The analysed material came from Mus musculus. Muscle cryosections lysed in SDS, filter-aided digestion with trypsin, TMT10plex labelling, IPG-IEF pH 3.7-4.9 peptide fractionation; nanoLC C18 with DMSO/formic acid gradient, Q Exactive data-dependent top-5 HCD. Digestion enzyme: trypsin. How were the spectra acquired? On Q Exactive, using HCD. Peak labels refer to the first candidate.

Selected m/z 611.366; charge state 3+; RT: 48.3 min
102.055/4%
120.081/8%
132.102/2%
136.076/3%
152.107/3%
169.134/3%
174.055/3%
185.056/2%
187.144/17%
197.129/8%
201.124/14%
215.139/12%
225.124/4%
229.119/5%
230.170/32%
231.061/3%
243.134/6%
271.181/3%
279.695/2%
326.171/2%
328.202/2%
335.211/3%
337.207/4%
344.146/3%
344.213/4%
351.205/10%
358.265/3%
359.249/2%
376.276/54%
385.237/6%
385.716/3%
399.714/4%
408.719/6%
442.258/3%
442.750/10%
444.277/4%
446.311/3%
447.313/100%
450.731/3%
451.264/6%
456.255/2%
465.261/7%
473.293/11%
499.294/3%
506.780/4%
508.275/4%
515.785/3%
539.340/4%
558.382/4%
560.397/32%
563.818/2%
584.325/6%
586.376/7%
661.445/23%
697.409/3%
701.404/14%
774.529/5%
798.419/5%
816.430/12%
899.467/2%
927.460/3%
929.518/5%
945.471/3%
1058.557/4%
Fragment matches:
102.06 → imm. E
187.14 → int LT-28
197.13 → int LT-18
201.12 → int DI-28
215.14 → int LT
225.12 → int LE-18
229.12 → int DI
230.17 → cleaved tag
231.06 → int DD
243.13 → int LE
344.15 → int DID
351.21 → b4(2+)
358.27 → y1-18
359.25 → y1-17
376.28 → y1
399.71 → b5-18(2+)
408.72 → b5(2+)
447.31 → y2
456.26 → b6-18(2+)
465.26 → b6(2+)
473.29 → b2
558.38 → a3
560.40 → y3
586.38 → b3
661.45 → y4
701.40 → b4
774.53 → y5
798.42 → b5-18
816.43 → b5
929.52 → b6
1058.56 → b7
Best candidate: K(+229.16)DIDDLELTLAK(+229.16)
Posterior probability: 0.80
Could also be: (+229.16)-KDIDDLELTLAK(+229.16) (0.20)